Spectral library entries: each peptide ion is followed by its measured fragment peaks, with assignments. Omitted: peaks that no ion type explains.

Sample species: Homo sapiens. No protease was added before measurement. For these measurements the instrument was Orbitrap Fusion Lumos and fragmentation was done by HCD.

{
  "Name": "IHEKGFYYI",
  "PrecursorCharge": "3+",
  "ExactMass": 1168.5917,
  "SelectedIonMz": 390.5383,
  "mz": [110.071, 120.081, 132.102, 136.076, 223.155, 251.150, 380.193, 712.379, 875.440],
  "intensity": [105, 99, 194, 999, 70, 232, 86, 68, 94],
  "label": ["Imm-H", "Imm-F", "y_1+", "Imm-Y", "a_2+", "b_2+", "b_3+", "b_6+", "b_7+"]
}
P(correct): 0.99

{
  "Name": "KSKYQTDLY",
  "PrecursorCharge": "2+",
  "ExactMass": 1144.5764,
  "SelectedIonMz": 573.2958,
  "mz": [136.076, 182.081, 201.124, 217.082, 229.118, 295.165, 417.703, 426.217, 474.248, 482.759, 489.281, 564.787, 635.356, 718.388, 736.400, 833.422, 834.402, 851.426, 964.510, 1017.488],
  "intensity": [504, 762, 183, 162, 173, 433, 423, 702, 143, 349, 138, 160, 179, 131, 173, 170, 246, 999, 649, 332],
  "label": ["Imm-Y", "y_1+", "DL-CO internal", "TD internal", "DL internal", "y_2+", "b_7-NH3++", "b_7++", "b_8-NH3++", "b_8++", "b_4-H2O+", "p-NH3++", "b_5+", "b_6-H2O+", "b_6+", "b_7-H2O+", "b_7-NH3+", "b_7+", "b_8+", "y_8+"]
}
P(correct): 0.99

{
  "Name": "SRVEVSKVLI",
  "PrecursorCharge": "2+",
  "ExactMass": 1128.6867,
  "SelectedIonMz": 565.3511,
  "mz": [132.102, 185.165, 213.160, 216.134, 245.186, 393.727, 428.289, 434.256, 443.261, 472.252, 490.799, 499.804, 556.347, 571.320, 640.341, 658.352, 768.438, 786.447, 857.521, 867.504, 885.515],
  "intensity": [77, 172, 176, 110, 518, 111, 55, 921, 837, 118, 103, 794, 54, 342, 82, 452, 77, 999, 183, 119, 677],
  "label": ["y_1+", "VL-CO internal", "VL internal", "SK internal", "y_2+", "b_7++", "SKVL internal", "b_8-H2O++", "b_8++", "b_4+", "b_9-H2O++", "b_9++", "p-H2O++", "b_5+", "b_6-H2O+", "b_6+", "b_7-H2O+", "b_7+", "a_8+", "b_8-H2O+", "b_8+"]
}
P(correct): 0.99

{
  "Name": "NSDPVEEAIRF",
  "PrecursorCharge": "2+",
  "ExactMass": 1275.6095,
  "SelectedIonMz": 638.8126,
  "mz": [120.081, 169.134, 174.087, 184.071, 185.055, 197.128, 202.082, 299.097, 300.081, 317.110, 322.187, 480.761, 506.308, 635.350, 764.392, 863.462, 960.515, 1075.541],
  "intensity": [170, 91, 70, 74, 66, 61, 241, 63, 66, 89, 41, 288, 105, 122, 349, 161, 999, 161],
  "label": ["Imm-F", "PV-CO internal", "a_2+", "b_2-H2O+", "b_2-NH3+", "PV internal", "b_2+", "b_3-H2O+", "b_3-NH3+", "b_3+", "y_2+", "y_8++", "y_4+", "y_5+", "y_6+", "y_7+", "y_8+", "y_9+"]
}
P(correct): 0.99